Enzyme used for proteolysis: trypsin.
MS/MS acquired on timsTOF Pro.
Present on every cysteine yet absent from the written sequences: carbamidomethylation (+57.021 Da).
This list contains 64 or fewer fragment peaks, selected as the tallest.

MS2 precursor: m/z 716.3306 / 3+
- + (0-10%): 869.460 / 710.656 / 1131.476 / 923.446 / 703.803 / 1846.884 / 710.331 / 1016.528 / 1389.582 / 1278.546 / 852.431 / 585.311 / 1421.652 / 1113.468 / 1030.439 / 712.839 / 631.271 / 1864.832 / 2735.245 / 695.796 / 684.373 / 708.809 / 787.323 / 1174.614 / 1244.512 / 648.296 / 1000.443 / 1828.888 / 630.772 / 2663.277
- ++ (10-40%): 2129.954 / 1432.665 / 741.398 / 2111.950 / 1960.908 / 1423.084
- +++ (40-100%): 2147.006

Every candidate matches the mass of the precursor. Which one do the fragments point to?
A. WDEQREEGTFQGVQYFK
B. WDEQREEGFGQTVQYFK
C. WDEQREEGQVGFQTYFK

Choice A, WDEQREEGTFQGVQYFK.

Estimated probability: 99%
Marked peaks: y4 585.311, b10-H2O^2 630.772, b10-NH3^2 631.271, y5 684.373, b11^2 703.803, precursor-H2O^3 710.331, precursor-NH3^3 710.656, y6 741.398, y7-NH3 852.431, y7 869.460, y15^2 923.446, y8 1016.528, b8 1030.439, b9-H2O 1113.468, b9 1131.476, y10 1174.614, b10 1278.546, b11-NH3 1389.582, y12 1432.665, y15-NH3 1828.888, y16 1960.908, precursor 2147.006